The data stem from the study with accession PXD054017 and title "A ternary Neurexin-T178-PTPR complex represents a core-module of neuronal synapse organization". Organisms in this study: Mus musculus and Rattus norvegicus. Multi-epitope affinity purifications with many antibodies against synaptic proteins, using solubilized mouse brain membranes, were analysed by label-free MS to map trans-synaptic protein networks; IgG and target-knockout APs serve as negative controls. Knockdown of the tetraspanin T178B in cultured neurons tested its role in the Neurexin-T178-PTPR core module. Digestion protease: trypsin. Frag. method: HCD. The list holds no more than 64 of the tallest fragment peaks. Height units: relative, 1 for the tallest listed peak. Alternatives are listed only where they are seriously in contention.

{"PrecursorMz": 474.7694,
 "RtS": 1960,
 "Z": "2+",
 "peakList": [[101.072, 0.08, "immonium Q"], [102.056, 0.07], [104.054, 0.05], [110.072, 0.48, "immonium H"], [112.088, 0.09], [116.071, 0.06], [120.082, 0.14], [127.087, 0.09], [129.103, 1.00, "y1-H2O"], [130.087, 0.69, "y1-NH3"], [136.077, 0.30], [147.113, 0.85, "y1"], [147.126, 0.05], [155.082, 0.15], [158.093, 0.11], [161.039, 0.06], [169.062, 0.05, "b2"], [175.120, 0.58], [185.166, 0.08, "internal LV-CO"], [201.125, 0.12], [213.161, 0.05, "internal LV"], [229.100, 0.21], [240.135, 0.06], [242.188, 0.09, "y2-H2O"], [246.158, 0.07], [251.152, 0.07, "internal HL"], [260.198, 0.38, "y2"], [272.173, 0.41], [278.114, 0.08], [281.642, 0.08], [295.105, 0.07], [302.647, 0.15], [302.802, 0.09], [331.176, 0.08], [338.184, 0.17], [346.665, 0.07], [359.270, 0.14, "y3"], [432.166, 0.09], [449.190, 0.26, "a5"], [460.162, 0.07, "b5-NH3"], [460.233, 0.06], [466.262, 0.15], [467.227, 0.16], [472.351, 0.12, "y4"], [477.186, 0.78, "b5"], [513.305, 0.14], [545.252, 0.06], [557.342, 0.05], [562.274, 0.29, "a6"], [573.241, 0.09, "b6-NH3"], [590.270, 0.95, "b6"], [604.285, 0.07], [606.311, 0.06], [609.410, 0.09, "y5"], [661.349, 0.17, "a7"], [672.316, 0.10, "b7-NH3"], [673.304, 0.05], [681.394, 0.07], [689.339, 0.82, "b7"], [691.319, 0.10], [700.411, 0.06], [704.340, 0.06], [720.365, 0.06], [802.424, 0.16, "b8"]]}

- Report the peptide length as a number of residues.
  Number of residues: 9.

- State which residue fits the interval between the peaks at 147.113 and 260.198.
  It works out to 113.085, which fits leucine or isoleucine (L/I) (residue mass 113.084).

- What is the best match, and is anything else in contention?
  [Gln->pyro-Glu]-QGGNHLVLK
Posterior probability: 0.99
Runners-up: n/a

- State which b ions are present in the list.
  b2, b5, b6, b7 and b8.

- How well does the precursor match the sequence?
  The mass error is +5.7 ppm, as the calculated m/z is 474.7667.